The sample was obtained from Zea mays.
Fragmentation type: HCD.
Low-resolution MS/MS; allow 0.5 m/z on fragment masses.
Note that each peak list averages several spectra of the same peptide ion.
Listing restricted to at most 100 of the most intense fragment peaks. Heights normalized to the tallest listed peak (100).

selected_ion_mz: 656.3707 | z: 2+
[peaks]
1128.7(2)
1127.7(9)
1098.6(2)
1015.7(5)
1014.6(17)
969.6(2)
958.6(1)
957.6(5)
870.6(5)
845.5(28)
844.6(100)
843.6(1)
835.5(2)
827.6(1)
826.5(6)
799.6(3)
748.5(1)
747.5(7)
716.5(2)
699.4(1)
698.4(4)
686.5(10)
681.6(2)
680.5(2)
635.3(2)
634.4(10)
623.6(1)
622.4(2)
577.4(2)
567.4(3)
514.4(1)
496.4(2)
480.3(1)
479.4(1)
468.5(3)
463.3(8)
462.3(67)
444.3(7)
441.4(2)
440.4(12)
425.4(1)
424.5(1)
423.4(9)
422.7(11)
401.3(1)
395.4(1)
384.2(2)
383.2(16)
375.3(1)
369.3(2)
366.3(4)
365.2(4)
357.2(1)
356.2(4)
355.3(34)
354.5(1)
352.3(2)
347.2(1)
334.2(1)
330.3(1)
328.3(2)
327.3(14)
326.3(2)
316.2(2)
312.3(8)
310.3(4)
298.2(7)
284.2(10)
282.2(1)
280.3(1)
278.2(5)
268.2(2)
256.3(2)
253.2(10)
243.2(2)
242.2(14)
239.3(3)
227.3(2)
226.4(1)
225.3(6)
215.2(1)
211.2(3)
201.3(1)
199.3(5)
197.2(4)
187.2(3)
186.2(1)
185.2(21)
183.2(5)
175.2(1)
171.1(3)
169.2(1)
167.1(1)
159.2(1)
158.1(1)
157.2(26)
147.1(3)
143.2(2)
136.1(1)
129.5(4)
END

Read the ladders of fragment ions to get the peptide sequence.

Precursor m/z = 656.3707, charge = 2+, neutral mass = 1310.727 Da.

y ladder (C-terminus first), start = water + proton (19.018):
y1 147.1: +128.1 = K/Q
y2 278.2: +131.1 = M
y3 365.2: +87.0 = S
y4 462.3: +97.1 = P
y6 634.4: +172.1 = a gap that fits A + T, or D + G (order open)
y7 747.5: +113.1 = L/I
y8 844.6: +97.1 = P
y9 957.6: +113.0 = L/I
y10 1014.6: +57.0 = G
y11 1127.7: +113.1 = L/I
From the last y ion to the intact peptide (MH+): 184.0 = a gap that fits A + L/I, or P + S (order open)

The b ions, taken from the N-terminus, build up from a proton (1.007):
b2 185.2: +184.2 = a gap that fits A + L/I, or P + S (order open)
b3 298.2: +113.0 = L/I
b4 355.3: +57.1 = G
b5 468.5: +113.2 = L/I

Putting the steps together: (184.2 Da)LGLPL(172.1 Da)PSM(K/Q). This is not a full sequence. L stands for leucine or isoleucine, which have the same mass.

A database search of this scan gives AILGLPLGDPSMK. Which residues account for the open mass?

184.2 = AI (calculated 184.121)
172.1 = GD (calculated 172.048)
Whole peptide: calculated 1310.727 Da, measured 1310.727.

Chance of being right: 99%
Labelled peaks:
147.1,y1+
157.2,a2+
185.2,b2+
278.2,y2+
298.2,b3+
327.3,a4+
355.3,b4+
356.2,b4+ 13C
365.2,y3+
422.7,y8++
440.4,a5+
444.3,y4-H2O+
462.3,y4+
463.3,y4+ 13C
468.5,b5+
634.4,y6+
635.3,y6+ 13C
747.5,y7+
748.5,y7+ 13C
826.5,y8-H2O+
827.6,y8-H2O+ 13C
844.6,y8+
845.5,y8+ 13C
957.6,y9+
958.6,y9+ 13C
1014.6,y10+
1015.7,y10+ 13C
1127.7,y11+
1128.7,y11+ 13C